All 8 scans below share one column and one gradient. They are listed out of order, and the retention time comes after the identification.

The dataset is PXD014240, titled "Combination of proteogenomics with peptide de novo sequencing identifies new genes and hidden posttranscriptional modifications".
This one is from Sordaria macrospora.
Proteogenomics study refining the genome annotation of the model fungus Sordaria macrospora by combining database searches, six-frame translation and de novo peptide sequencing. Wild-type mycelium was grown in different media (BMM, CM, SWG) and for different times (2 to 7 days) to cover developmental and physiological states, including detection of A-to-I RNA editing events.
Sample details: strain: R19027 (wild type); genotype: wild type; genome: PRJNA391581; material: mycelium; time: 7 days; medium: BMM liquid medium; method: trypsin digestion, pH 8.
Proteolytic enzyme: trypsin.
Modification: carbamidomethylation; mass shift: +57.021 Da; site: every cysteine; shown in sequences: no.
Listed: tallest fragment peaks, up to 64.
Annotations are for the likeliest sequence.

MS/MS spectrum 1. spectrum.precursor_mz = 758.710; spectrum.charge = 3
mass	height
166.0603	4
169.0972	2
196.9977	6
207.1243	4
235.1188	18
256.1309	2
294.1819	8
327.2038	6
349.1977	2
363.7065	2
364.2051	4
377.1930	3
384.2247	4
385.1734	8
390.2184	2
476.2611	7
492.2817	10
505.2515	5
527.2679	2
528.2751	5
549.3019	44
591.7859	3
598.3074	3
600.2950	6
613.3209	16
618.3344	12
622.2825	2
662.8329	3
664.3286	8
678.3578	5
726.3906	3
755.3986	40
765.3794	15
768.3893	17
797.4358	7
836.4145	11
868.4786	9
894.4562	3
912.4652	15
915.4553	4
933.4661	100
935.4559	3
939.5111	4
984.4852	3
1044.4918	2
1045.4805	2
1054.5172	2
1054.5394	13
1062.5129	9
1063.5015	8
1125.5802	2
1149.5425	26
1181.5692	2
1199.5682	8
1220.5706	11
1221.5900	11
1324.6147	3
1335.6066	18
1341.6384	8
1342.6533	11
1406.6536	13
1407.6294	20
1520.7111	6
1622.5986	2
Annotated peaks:
  294.1819 y(2) +KF
  492.2817 y(4) +PT
  549.3019 y(5) +G
  664.3286 y(6) +D
  765.3794 y(7) +T
  836.4145 y(8) +A
  933.4661 y(9) +P
  1062.5129 y(10) +E
  1149.5425 y(11) +S
  1220.5706 y(12) +A
  1335.6066 y(13) +D
  1406.6536 y(14) +A
  377.1930 b(4)
  505.2515 b(6) +GA
  618.3344 b(7) +I
  755.3986 b(8) +H
  868.4786 b(9) +L
  939.5111 b(10) +A
  1054.5394 b(11) +D
  1125.5802 b(12) +A
  1341.6384 b(14) +SE
  915.4553 y(9)-H2O
  1044.4918 y(10)-H2O
  1045.4805 y(10)-NH3
  349.1977 a(4)
  169.0972 internal AP
  207.1243 internal PH-CO
  235.1188 internal PH
  256.1309 internal GPT
  327.2038 internal PTK
  384.2247 internal GPTK
  385.1734 internal ASEP
  476.2611 internal PHGAI
  613.3209 internal PHGAIH
  1342.6533 b(14) isotope
Possible sequences:
  AAPHGAIHLADASEPATDGPTKF (0.99)
Eluted at 36.8 min

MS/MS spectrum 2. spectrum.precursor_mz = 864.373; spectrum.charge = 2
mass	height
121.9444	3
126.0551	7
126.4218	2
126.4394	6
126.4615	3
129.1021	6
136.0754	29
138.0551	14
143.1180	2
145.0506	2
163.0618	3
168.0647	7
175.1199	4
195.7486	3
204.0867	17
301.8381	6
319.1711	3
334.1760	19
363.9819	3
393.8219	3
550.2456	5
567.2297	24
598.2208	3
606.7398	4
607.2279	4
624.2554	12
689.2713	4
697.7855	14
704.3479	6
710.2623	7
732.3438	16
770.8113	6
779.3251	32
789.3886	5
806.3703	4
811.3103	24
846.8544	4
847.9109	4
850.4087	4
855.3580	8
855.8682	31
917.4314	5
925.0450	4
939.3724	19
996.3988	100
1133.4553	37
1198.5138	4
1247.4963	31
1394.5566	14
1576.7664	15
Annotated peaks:
  175.1199 y(1) +R
  319.1711 y(3) +GS
  550.2456 y(5) +CA
  710.2623 y(6) +C
  811.3103 y(7) +T
  939.3724 y(8) +Q
  996.3988 y(9) +G
  1133.4553 y(10) +H
  567.2297 y(10)++
  1247.4963 y(11) +N
  624.2554 y(11)++
  1394.5566 y(12) +F
  697.7855 y(12)++
  779.3251 y(13)++ +Y
  334.1760 b(3) +GIY
  732.3438 b(6) +FNH
  917.4314 b(8) +GQ
  689.2713 y(12)-NH3++
  770.8113 y(13)-NH3++
  143.1180 a(2)
  704.3479 a(6)
  855.3580 p-H2O++
  855.8682 p-NH3++
  136.0754 imm(Y)
Possible sequences:
  GIYFNHGQTCCAGSR (0.99)
Eluted at 16.5 min

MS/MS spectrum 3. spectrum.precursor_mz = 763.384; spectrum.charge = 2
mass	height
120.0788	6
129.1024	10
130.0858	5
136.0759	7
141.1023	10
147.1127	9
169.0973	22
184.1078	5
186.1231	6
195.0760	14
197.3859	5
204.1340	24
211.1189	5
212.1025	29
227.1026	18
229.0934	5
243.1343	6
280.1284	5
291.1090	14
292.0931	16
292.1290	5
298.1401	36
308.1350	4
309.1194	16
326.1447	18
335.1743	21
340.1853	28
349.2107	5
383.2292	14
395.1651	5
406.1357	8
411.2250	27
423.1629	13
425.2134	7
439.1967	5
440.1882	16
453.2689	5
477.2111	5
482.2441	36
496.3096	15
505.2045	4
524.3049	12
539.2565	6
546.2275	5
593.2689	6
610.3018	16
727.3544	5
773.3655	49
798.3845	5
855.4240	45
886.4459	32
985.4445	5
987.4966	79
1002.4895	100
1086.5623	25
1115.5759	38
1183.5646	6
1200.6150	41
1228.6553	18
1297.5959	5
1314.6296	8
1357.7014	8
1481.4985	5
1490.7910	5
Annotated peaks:
  147.1127 y(1) +K
  204.1340 y(2) +G
  335.1743 y(3) +M
  482.2441 y(4) +F
  610.3018 y(5) +Q
  773.3655 y(6) +Y
  886.4459 y(7) +L
  987.4966 y(8) +T
  1086.5623 y(9) +V
  1200.6150 y(10) +N
  212.1025 b(2) +NP
  326.1447 b(3) +N
  440.1882 b(4) +N
  539.2565 b(5) +V
  129.1024 y(1)-H2O
  130.0858 y(1)-NH3
  186.1231 y(2)-H2O
  593.2689 y(5)-NH3
  195.0760 b(2)-NH3
  308.1350 b(3)-H2O
  309.1194 b(3)-NH3
  423.1629 b(4)-NH3
  184.1078 a(2)
  229.0934 internal NN
  292.1290 internal YQ
  425.2134 internal PNNV
  439.1967 internal YQF
  120.0788 imm(F)
  136.0759 imm(Y)
Possible sequences:
  NPNNVTLYQFMGK (0.90)
Eluted at 57.4 min

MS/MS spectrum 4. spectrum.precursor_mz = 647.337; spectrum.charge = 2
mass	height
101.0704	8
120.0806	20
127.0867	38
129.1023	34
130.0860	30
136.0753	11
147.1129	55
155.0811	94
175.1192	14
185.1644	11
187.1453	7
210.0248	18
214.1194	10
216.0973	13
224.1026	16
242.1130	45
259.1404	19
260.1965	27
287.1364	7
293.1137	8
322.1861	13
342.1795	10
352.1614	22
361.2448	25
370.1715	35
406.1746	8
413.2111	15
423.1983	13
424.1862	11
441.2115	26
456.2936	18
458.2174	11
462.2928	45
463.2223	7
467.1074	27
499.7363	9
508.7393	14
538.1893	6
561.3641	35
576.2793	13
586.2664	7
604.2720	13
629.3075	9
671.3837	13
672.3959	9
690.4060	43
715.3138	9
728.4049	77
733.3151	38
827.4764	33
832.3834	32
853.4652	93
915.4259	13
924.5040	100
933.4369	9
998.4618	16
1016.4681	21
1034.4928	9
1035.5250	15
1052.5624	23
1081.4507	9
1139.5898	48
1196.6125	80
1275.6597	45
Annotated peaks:
  147.1129 y(1) +K
  260.1965 y(2) +I
  361.2448 y(3) +T
  462.2928 y(4) +T
  561.3641 y(5) +V
  690.4060 y(6) +E
  853.4652 y(7) +Y
  924.5040 y(8) +A
  1052.5624 y(9) +Q
  1139.5898 y(10) +S
  1196.6125 y(11) +G
  155.0811 b(2) +PG
  242.1130 b(3) +S
  370.1715 b(4) +Q
  441.2115 b(5) +A
  604.2720 b(6) +Y
  733.3151 b(7) +E
  832.3834 b(8) +V
  933.4369 b(9) +T
  129.1023 y(1)-H2O
  130.0860 y(1)-NH3
  672.3959 y(6)-H2O
  1035.5250 y(9)-NH3
  224.1026 b(3)-H2O
  352.1614 b(4)-H2O
  423.1983 b(5)-H2O
  424.1862 b(5)-NH3
  586.2664 b(6)-H2O
  915.4259 b(9)-H2O
  1016.4681 b(10)-H2O
  127.0867 a(2)
  214.1194 a(3)
  342.1795 a(4)
  413.2111 a(5)
  576.2793 a(6)
  216.0973 internal SQ
  287.1364 internal SQA
  293.1137 internal YE
  463.2223 internal AYEV
  101.0704 imm(Q)
  136.0753 imm(Y)
Possible sequences:
  PGSQAYEVTTIK (0.99)
Eluted at 28.5 min

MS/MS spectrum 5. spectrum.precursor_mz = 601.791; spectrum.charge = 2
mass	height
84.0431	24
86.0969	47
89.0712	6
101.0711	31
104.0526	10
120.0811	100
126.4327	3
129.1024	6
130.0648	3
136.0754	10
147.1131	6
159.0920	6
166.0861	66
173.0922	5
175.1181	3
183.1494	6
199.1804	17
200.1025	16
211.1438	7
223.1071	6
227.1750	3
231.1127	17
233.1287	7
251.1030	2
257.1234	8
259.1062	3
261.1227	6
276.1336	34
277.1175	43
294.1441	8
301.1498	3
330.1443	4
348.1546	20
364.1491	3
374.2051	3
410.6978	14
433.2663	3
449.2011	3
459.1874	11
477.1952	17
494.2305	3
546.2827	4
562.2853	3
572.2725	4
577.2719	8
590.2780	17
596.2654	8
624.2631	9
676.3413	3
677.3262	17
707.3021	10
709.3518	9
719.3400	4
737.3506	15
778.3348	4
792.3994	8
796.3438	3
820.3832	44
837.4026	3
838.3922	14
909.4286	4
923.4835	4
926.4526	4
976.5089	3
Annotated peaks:
  166.0861 y(1) +F
  294.1441 y(2) +Q
  211.1438 b(2) +LP
  374.2051 b(3) +Y
  590.2780 b(5) +SE
  737.3506 b(6) +F
  838.3922 b(7) +T
  909.4286 b(8) +A
  276.1336 y(2)-H2O
  277.1175 y(2)-NH3
  348.1546 y(3)-NH3
  449.2011 y(4)-NH3
  596.2654 y(5)-NH3
  572.2725 b(5)-H2O
  719.3400 b(6)-H2O
  820.3832 b(7)-H2O
  183.1494 a(2)
  562.2853 a(5)
  709.3518 a(6)
  173.0922 internal TA
  200.1025 internal AQ
  223.1071 internal YS-CO
  233.1287 internal PY-CO
  251.1030 internal YS
  261.1227 internal PY
  301.1498 internal TAQ
  364.1491 internal SEF
  477.1952 internal PYSE
  624.2631 internal PYSEF
  84.0431 imm(E-H2O)
  86.0969 imm(L/I)
  101.0711 imm(Q)
  120.0811 imm(F)
  136.0754 imm(Y)
Possible sequences:
  LPYSEFTAQF (0.99)
Eluted at 78.2 min

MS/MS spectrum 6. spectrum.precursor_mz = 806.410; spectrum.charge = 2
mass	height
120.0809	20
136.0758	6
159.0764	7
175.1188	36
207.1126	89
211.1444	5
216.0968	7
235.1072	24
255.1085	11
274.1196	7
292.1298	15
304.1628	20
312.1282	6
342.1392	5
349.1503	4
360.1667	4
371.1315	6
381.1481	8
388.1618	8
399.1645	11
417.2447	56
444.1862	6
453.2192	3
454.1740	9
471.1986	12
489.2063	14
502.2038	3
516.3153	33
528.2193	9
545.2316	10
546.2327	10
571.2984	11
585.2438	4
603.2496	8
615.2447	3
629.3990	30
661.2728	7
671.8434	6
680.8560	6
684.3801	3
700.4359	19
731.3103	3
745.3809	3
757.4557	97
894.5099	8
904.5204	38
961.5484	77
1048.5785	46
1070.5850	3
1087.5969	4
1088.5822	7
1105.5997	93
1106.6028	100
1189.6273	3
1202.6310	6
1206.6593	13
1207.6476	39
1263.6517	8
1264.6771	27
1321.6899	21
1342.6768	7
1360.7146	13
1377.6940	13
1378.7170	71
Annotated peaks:
  175.1188 y(1) +R
  304.1628 y(2) +E
  417.2447 y(3) +L
  516.3153 y(4) +V
  629.3990 y(5) +L
  700.4359 y(6) +A
  757.4557 y(7) +G
  904.5204 y(8) +F
  961.5484 y(9) +G
  1048.5785 y(10) +S
  1105.5997 y(11) +G
  1206.6593 y(12) +T
  1377.6940 y(15) +GGG
  235.1072 b(2) +SF
  292.1298 b(3) +G
  349.1503 b(4) +G
  1087.5969 y(11)-H2O
  1088.5822 y(11)-NH3
  1189.6273 y(12)-NH3
  274.1196 b(3)-H2O
  388.1618 b(5)-H2O
  489.2063 b(6)-H2O
  546.2327 b(7)-H2O
  207.1126 a(2)
  159.0764 internal GT
  216.0968 internal GGT
  120.0809 imm(F)
  1106.6028 y(11) isotope
Possible sequences:
  SFGGGTGSGFGALVLER (0.99)
Eluted at 65.8 min

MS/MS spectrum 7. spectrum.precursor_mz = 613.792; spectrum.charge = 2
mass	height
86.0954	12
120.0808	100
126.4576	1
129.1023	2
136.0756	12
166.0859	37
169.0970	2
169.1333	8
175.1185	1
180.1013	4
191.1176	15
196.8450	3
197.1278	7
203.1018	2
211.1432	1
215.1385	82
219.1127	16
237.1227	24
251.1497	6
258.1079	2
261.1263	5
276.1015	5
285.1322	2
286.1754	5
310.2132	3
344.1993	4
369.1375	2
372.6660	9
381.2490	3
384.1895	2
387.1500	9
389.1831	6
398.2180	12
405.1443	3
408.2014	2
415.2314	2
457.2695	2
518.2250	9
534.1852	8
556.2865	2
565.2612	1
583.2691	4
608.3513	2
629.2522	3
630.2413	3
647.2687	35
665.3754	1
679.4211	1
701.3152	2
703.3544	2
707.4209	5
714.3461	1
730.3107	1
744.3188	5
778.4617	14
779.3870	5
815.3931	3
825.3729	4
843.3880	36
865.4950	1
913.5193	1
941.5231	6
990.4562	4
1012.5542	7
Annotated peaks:
  166.0859 y(1) +F
  237.1227 y(2) +A
  384.1895 y(3) +F
  261.1263 b(2) +IM[Oxidation]
  389.1831 b(3) +Q
  518.2250 b(4) +E
  647.2687 b(5) +E
  744.3188 b(6) +P
  843.3880 b(7) +V
  990.4562 b(8) +F
  219.1127 y(2)-H2O
  197.1278 b(2)-CH4SO
  583.2691 b(5)-CH4SO
  629.2522 b(5)-H2O
  630.2413 b(5)-NH3
  779.3870 b(7)-CH4SO
  825.3729 b(7)-H2O
  815.3931 a(7)
  258.1079 internal QE
  276.1015 internal M[Oxidation]Q
  369.1375 internal QEE-H2O
  387.1500 internal QEE
  405.1443 internal M[Oxidation]QE
  415.2314 internal PVFA
  534.1852 internal M[Oxidation]QEE
  86.0954 imm(L/I)
  120.0808 imm(F)
Possible sequences:
  IM[Oxidation]QEEPVFAF (0.99)
Eluted at 77.9 min

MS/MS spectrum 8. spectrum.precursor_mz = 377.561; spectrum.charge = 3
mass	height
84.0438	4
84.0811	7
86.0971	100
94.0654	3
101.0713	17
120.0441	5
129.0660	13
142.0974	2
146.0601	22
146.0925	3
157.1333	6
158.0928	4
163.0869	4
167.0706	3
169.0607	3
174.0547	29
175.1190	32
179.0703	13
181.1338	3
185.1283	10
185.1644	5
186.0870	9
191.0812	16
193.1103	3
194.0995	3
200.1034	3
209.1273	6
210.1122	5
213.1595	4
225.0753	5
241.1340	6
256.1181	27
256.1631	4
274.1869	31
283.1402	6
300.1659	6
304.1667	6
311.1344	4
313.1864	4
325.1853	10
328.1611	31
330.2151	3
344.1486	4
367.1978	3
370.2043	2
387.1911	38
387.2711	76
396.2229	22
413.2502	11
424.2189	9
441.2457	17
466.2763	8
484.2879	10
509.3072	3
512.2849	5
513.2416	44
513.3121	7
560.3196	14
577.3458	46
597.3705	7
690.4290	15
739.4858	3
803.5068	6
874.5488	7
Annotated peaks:
  175.1190 y(1) +R
  274.1869 y(2) +V
  387.2711 y(3) +L
  577.3458 y(4) +W[Trp->Kynurenin]
  690.4290 y(5) +L
  803.5068 y(6) +L
  874.5488 y(7) +A
  129.0660 b(2) +AG
  328.1611 b(4) +QA
  441.2457 b(5) +L
  158.0928 y(1)-NH3
  560.3196 y(4)-NH3
  311.1344 b(4)-NH3
  424.2189 b(5)-NH3
  101.0713 a(2)
  300.1659 a(4)
  413.2502 a(5)
  157.1333 internal AL-CO
  185.1283 internal AL
  185.1644 internal LV-CO
  186.0870 internal GQ
  200.1034 internal QA
  213.1595 internal LV
  304.1667 internal LW[Trp->Kynurenin]
  313.1864 internal QAL
  84.0438 imm(Q-NH3)
  86.0971 imm(L/I)
Possible sequences:
  AGQALLW[Trp->Kynurenin]LVR (0.90)
Eluted at 68.0 min